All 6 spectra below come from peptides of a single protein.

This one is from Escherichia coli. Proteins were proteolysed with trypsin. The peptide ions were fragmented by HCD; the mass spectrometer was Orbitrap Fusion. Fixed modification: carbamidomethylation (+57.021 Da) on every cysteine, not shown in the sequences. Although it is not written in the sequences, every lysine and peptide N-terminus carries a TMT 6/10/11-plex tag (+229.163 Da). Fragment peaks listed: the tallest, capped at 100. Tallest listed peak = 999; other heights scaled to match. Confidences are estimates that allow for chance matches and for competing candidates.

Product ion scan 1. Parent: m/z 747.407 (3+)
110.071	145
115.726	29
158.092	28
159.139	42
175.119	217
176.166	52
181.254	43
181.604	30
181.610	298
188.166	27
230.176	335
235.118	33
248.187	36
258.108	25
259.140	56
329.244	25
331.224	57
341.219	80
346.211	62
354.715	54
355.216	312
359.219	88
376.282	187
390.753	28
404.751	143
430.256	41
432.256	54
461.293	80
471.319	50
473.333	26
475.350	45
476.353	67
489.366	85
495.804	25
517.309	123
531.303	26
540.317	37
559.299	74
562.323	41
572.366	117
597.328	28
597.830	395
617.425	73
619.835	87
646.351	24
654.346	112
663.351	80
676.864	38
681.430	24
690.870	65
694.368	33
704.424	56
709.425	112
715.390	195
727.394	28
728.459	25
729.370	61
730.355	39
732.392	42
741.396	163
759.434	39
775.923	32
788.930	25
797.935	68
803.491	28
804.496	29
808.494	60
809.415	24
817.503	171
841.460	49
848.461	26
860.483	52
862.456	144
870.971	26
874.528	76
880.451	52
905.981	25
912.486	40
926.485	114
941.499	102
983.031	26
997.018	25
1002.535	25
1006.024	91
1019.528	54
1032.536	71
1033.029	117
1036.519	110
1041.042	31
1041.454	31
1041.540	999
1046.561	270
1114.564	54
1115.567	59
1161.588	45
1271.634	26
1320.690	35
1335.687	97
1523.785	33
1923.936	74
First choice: EAEYKDWTIEQITR, probability 0.99
What each peak is:
- 158.092: y1-NH3+
- 175.119: y1+
- 259.140: y2-NH3+
- 331.224: a1+
- 359.219: b1+
- 430.256: b2+
- 517.309: y4+
- 531.303: a3+
- 540.317: b5++
- 559.299: b3+
- 597.830: b6++
- 646.351: y5+
- 690.870: b7++
- 732.392: b8-H2O++
- 741.396: b8++
- 759.434: y6+
- 788.930: b9-H2O++
- 797.935: b9++
- 841.460: y11++
- 860.483: y7+
- 862.456: b10++
- 905.981: y12++
- 926.485: b11++
- 941.499: y13++
- 983.031: b12++
- 1046.561: y8+
- 1161.588: y9+
Another precursor seems to contribute: QLTHVLSDDSVAEQLK/3 at m/z 747.76, with b2+ 471.319, y2+ 489.366, b3+ 572.366, y3+ 617.425, b4+ 709.425, b5+ 808.494, y5+ 817.503, y10+ 1320.690

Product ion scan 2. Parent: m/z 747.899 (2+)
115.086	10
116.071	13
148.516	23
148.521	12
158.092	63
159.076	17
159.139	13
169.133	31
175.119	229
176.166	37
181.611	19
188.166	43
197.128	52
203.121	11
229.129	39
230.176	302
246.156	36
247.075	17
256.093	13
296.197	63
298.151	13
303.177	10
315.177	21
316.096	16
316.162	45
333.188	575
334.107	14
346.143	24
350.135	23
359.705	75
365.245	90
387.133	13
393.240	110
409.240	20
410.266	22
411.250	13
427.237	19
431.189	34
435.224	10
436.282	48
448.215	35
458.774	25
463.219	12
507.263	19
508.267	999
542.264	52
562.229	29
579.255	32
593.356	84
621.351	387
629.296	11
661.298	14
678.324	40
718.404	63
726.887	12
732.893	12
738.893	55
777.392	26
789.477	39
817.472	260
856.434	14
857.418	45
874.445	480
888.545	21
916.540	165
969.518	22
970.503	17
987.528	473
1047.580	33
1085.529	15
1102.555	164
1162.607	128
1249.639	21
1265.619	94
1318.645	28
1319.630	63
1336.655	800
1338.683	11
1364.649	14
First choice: YDIPVVMDSAR, probability 0.99
What each peak is:
- 158.092: y1-NH3+
- 159.076: int SA
- 169.133: int PV-CO
- 175.119: y1+
- 197.128: int PV
- 229.129: y2-NH3+
- 246.156: y2+
- 247.075: int MD
- 296.197: int PVV
- 315.177: y3-H2O+
- 316.096: int MDS-H2O
- 316.162: y3-NH3+
- 333.188: y3+
- 334.107: int MDS
- 346.143: int VMD
- 427.237: int PVVM
- 431.189: y4-NH3+
- 448.215: y4+
- 542.264: int PVVMD
- 562.229: y5-NH3+
- 579.255: y5+
- 621.351: b3+
- 629.296: int PVVMDS
- 661.298: y6-NH3+
- 678.324: y6+
- 718.404: b4+
- 738.893: precursor-H2O++
- 777.392: y7+
- 789.477: a5+
- 817.472: b5+
- 856.434: y8-H2O+
- 857.418: y8-NH3+
- 874.445: y8+
- 888.545: a6+
- 916.540: b6+
- 969.518: y9-H2O+
- 970.503: y9-NH3+
- 987.528: y9+
- 1047.580: b7+
- 1085.529: y10-NH3+
- 1102.555: y10+
- 1162.607: b8+
- 1249.639: b9+

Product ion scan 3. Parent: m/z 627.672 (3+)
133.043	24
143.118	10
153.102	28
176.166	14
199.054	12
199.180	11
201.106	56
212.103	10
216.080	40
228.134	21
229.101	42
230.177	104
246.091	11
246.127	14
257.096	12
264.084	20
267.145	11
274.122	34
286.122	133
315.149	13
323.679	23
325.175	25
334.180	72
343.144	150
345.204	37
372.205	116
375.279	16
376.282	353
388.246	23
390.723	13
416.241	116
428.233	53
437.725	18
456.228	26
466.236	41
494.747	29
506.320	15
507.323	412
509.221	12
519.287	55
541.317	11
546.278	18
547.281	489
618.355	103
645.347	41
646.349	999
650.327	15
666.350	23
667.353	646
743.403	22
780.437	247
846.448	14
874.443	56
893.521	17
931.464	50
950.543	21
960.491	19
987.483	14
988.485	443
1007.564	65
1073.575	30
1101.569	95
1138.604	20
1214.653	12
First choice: DAMVPMGGLLCMK, probability 0.99
What each peak is:
- 133.043: Imm-C(cam)
- 201.106: int PM-CO
- 228.134: int GGL
- 229.101: int PM
- 246.091: int MGG
- 246.127: int LC-CO
- 274.122: int LC
- 286.122: int PMG
- 334.180: y3++
- 343.144: int PMGG
- 345.204: b1+
- 376.282: y1+
- 388.246: a2+
- 390.723: y4++
- 416.241: b2+
- 456.228: int PMGGL
- 507.323: y2+
- 519.287: a3+
- 547.281: b3+
- 618.355: a4+
- 646.349: b4+
- 650.327: y3-NH3+
- 667.353: y3+
- 743.403: b5+
- 780.437: y4+
- 846.448: a6+
- 874.443: b6+
- 893.521: y5+
- 931.464: b7+
- 950.543: y6+
- 960.491: a8+
- 988.485: b8+
- 1007.564: y7+
- 1073.575: a9+
- 1101.569: b9+
- 1138.604: y8+
- 1214.653: b10+

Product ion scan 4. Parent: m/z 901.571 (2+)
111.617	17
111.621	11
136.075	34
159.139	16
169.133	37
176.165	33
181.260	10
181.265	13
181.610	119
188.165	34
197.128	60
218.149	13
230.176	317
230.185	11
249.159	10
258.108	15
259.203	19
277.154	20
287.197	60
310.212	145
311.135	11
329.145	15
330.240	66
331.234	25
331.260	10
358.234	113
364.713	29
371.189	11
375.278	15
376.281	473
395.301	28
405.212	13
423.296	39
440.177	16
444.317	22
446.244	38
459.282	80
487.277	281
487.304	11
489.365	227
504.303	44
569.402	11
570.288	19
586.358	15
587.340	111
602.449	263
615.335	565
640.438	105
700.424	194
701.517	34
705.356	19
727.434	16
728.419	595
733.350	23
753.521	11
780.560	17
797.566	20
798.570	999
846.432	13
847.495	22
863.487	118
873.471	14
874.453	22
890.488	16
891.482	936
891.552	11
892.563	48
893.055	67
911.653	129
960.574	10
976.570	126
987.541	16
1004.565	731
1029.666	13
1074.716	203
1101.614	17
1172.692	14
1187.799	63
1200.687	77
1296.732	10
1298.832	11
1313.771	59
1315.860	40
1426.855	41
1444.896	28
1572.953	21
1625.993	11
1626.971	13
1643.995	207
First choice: GAEQIYIPVLIK, probability 0.99
What each peak is:
- 136.075: Imm-Y
- 169.133: int PV-CO
- 197.128: int PV
- 249.159: int IY-CO
- 258.108: int EQ
- 277.154: int IY
- 310.212: int IPV
- 311.135: int AEQ-H2O
- 329.145: int AEQ
- 330.240: a2+
- 358.234: b2+
- 376.281: y1+
- 423.296: int IPVL
- 459.282: a3+
- 487.277: b3+
- 489.365: y2+
- 587.340: a4+
- 602.449: y3+
- 615.335: b4+
- 700.424: a5+
- 701.517: y4+
- 728.419: b5+
- 798.570: y5+
- 863.487: a6+
- 873.471: b6-H2O+
- 874.453: b6-NH3+
- 891.482: b6+
- 892.563: precursor-H2O++
- 893.055: precursor-NH3++
- 911.653: y6+
- 976.570: a7+
- 987.541: b7-NH3+
- 1004.565: b7+
- 1074.716: y7+
- 1101.614: b8+
- 1172.692: a9+
- 1187.799: y8+
- 1200.687: b9+
- 1296.732: b10-NH3+
- 1298.832: y9-NH3+
- 1313.771: b10+
- 1315.860: y9+
- 1426.855: b11+
- 1444.896: y10+

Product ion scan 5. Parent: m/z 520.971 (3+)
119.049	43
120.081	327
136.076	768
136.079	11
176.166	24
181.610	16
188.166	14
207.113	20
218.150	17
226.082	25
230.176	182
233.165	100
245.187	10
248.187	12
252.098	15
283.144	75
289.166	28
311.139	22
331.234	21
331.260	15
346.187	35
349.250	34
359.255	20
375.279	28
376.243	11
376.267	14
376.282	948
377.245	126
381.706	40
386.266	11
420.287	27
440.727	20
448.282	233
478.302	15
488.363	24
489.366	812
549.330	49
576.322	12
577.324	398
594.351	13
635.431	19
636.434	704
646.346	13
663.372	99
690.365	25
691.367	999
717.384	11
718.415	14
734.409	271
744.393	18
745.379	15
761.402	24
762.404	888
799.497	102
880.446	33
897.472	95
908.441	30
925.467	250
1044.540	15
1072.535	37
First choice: FAENAYFIK, probability 0.99
What each peak is:
- 120.081: Imm-F
- 136.076: Imm-Y
- 245.187: y2++
- 349.250: a1+
- 359.255: y1-NH3+
- 376.282: y1+
- 377.245: b1+
- 420.287: a2+
- 448.282: b2+
- 489.366: y2+
- 549.330: a3+
- 577.324: b3+
- 636.434: y3+
- 663.372: a4+
- 691.367: b4+
- 734.409: a5+
- 744.393: b5-H2O+
- 745.379: b5-NH3+
- 762.404: b5+
- 799.497: y4+
- 897.472: a6+
- 908.441: b6-NH3+
- 925.467: b6+
- 1044.540: a7+
- 1072.535: b7+

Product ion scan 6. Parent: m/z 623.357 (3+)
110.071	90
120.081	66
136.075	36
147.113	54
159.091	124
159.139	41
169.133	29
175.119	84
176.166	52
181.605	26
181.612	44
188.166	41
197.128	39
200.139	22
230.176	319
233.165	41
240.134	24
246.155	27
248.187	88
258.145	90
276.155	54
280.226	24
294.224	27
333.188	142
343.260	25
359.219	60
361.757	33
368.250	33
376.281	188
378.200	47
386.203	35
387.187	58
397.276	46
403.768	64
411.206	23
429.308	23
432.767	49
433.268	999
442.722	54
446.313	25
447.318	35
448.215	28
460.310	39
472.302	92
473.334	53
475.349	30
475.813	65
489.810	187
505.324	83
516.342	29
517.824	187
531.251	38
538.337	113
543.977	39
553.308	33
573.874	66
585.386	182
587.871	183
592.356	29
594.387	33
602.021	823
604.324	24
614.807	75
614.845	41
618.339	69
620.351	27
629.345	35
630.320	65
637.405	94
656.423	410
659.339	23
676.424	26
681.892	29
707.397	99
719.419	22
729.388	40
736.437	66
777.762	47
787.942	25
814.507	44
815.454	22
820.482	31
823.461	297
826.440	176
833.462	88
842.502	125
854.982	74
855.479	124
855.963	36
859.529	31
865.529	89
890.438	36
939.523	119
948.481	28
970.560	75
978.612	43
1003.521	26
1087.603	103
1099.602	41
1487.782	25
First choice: KYDIPVVM[Oxidation]DSAR, probability 0.99
What each peak is:
- 136.075: Imm-Y
- 175.119: y1+
- 246.155: y2+
- 294.224: b1++
- 333.188: y3+
- 433.268: b3++
- 448.215: y4+
- 489.810: b4++
- 538.337: b5++
- 587.871: b6++
- 602.021: precursor-CH4SO+++
- 637.405: b7++
- 865.529: b3+
- 890.438: y8+
- 978.612: b4+
- 1003.521: y9+

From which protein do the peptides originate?
Tryptophanase (tnaA, Q8XB34).

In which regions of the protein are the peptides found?
GAEQIYIPVLIK (104-115), KYDIPVVMDSAR (219-230), YDIPVVMDSAR (220-230), FAENAYFIK (231-239), EAEYKDWTIEQITR (242-255), DAMVPMGGLLCMK (271-283).

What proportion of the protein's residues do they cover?
The peptides include 60 of the 471 residues of the protein (13%).